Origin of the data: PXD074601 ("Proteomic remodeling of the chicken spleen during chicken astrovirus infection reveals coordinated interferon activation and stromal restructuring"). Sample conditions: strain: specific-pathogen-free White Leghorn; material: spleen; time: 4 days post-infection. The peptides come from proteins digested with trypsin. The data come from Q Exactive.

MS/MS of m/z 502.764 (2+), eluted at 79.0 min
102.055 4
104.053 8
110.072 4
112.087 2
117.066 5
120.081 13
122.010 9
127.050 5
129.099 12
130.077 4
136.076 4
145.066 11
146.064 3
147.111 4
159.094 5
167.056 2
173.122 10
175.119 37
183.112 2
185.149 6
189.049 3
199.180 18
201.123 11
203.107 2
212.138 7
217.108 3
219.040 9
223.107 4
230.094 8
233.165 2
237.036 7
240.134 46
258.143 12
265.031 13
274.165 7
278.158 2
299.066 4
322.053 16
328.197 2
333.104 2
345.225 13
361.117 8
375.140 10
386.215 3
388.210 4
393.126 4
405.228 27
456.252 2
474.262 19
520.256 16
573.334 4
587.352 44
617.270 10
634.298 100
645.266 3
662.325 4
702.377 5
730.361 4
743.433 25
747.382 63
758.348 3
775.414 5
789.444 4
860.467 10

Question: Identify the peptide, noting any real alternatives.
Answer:
1. GSLINDMVR	99%

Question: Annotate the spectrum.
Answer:
104.053: immonium M
112.087: immonium R-NH3
117.066: a2
127.050: b2-H2O
175.119: y1
183.112: internal SL-H2O
201.123: internal SL
240.134: b3-H2O
258.143: b3
361.117: internal NDM
405.228: y3
520.256: y4
617.270: y5-NH3
634.298: y5
730.361: y6-NH3
747.382: y6
860.467: y7

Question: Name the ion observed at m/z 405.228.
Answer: m/z 405.228 is due to y3, that is, the last 3 residues (MVR), charge 1+.

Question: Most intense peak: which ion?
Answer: The peak at m/z 634.298 is the ion y5, which here means the last 5 residues (NDMVR), charge 1+.

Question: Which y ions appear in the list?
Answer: y1, y3, y4, y5, y6 and y7.